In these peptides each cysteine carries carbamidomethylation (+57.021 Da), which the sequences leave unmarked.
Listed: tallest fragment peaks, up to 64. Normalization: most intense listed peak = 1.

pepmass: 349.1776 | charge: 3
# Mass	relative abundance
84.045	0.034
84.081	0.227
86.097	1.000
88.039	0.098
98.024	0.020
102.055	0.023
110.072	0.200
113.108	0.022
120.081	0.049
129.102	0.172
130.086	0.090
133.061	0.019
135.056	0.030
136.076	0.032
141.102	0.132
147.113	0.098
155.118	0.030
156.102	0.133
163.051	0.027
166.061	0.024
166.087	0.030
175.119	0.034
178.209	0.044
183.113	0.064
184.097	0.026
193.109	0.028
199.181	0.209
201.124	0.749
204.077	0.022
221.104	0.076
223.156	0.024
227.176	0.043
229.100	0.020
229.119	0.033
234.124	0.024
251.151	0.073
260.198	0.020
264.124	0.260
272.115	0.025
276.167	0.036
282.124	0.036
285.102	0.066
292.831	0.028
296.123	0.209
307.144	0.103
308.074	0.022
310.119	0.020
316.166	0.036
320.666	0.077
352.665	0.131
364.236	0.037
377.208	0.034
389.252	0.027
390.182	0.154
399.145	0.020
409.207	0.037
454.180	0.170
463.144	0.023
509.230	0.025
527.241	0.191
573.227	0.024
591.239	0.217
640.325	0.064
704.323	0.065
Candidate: DILLHM[Oxidation]CK
Chance of being right: 0.99
Modified residues: oxidation on M6; Molecular formula: C44H76N12O13S2; Bond coverage: 6 of 7; Observed mass: 1044.511 Da; Order not shown by the fragments: D1-I2
Peaks accounted for:
* 84.08 = immonium K-NH3
* 86.10 = immonium L/I
* 88.04 = a1
* 110.07 = immonium H
* 129.10 = y1-H2O
* 130.09 = y1-NH3
* 147.11 = y1
* 199.18 = int(IL-CO)
* 201.12 = a2
* 223.16 = int(LH-CO)
* 227.18 = int(IL)
* 229.12 = b2
* 251.15 = int(LH)
* 264.12 = y4-CH4SO^2+
* 285.10 = int(HM[Oxidation])
* 296.12 = y4^2+
* 307.14 = y2
* 308.07 = int(M[Oxidation]C)
* 320.67 = y5-CH4SO^2+
* 352.67 = y5^2+
* 364.24 = int(LLH)
* 377.21 = y6-CH4SO^2+
* 390.18 = y3-CH4SO
* 409.21 = y6^2+
* 454.18 = y3
* 527.24 = y4-CH4SO
* 573.23 = y4-H2O
* 591.24 = y4
* 640.33 = y5-CH4SO
* 704.32 = y5

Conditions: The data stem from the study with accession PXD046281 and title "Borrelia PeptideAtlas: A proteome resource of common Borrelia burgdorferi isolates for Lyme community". Sample: Borreliella burgdorferi. Sample conditions: run type: fraction series; strain: B31-5A4; extract: total proteome, high pH reversed-phase fractionation; fraction: fraction 1.